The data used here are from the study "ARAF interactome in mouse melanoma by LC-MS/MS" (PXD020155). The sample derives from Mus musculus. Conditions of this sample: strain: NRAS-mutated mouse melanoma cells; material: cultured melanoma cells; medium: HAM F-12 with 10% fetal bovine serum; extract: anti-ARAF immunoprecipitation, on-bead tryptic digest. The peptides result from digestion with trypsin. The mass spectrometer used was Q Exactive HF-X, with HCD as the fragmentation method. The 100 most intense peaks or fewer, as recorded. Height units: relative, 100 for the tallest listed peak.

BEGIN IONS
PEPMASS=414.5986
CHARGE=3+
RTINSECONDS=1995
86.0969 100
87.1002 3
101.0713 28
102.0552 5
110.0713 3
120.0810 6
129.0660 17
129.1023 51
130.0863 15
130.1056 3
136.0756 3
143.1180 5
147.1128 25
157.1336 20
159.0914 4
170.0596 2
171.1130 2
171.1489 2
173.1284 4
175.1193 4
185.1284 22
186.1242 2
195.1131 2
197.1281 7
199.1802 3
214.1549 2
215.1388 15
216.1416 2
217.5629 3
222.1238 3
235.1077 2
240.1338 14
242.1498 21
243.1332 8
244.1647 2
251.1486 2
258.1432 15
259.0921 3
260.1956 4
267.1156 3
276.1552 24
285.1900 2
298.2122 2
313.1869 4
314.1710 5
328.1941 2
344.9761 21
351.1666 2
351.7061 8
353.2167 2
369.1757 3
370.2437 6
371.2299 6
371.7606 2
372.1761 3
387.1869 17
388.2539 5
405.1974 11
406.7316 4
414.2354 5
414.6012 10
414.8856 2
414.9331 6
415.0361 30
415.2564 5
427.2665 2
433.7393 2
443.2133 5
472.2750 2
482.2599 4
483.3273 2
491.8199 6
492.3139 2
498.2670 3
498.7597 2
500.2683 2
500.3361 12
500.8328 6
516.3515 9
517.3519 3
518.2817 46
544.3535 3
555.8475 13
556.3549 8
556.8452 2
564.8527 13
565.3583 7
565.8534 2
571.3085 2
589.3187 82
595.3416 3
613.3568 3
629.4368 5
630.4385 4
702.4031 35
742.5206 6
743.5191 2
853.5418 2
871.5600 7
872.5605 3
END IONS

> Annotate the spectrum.
y1 (147.1128) | y2 (260.1956) | y3 (388.2539) | y4 (516.3515) | y5 (629.4368) | y6 (742.5206) | y6^2 (371.7606) | y7 (871.5600) | y8^2 (500.3361) | y9^2 (564.8527) | b2 (243.1332) | b3 (371.2299) | b4 (500.2683) | b5 (613.3568) | y1-18 (129.1023) | y1-17 (130.0863) | y3-18 (370.2437) | y7-18 (853.5418) | y8-17^2 (491.8199) | y9-18^2 (555.8475) | b3-18 (353.2167) | b4-18 (482.2599) | b5-18 (595.3416) | a2 (215.1388) | a4 (472.2750) | parent^3 (414.6012) | int(EKE-18) (369.1757) | int(EKE) (387.1869) | int(LLKQ) (483.3273) | Imm-L/I (86.0969) | Imm-Q (101.0713) | Imm-E (102.0552) | Imm-L/I 13C (87.1002) | y1-18 13C (130.1056) | a2 13C (216.1416) | parent^3 13C (414.9331) | y8^2 13C (500.8328) | y4 13C (517.3519) | y9^2 13C (565.3583) | y5 13C (630.4385) | y6 13C (743.5191) | y7 13C (872.5605)

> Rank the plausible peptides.
LEKELLKQIK
Certainty: 0.99
Could also be: -

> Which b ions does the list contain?
b2, b3, b4 and b5.

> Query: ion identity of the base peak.
The peak at m/z 86.0969 is assigned to Imm-L/I, which represents the immonium ion of leucine or isoleucine.

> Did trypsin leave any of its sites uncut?
n = 2; after K3 and K7.